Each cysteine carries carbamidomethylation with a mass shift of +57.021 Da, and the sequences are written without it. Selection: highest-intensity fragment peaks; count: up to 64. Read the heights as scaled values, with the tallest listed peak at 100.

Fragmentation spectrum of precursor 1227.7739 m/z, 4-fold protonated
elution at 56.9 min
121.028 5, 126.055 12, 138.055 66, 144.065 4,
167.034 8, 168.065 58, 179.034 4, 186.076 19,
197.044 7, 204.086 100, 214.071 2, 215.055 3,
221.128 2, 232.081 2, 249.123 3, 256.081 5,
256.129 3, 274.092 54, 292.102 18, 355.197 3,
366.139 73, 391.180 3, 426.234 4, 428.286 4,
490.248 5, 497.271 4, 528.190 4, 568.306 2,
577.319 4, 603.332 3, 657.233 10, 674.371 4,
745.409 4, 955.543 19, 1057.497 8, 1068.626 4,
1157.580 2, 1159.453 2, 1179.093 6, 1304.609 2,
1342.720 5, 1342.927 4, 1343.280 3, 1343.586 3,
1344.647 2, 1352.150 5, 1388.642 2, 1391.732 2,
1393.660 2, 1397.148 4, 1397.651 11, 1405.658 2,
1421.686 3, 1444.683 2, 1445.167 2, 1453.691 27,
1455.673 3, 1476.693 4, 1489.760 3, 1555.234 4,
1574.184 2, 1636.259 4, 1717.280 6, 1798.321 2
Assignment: no peptide assigned
Precursor neutral mass: 4907.066 Da

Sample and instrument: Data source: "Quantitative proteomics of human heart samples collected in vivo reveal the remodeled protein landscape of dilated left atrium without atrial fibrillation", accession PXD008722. The specimen is from Homo sapiens. The proteins had been digested by trypsin. Run on Q Exactive, fragmented with HCD.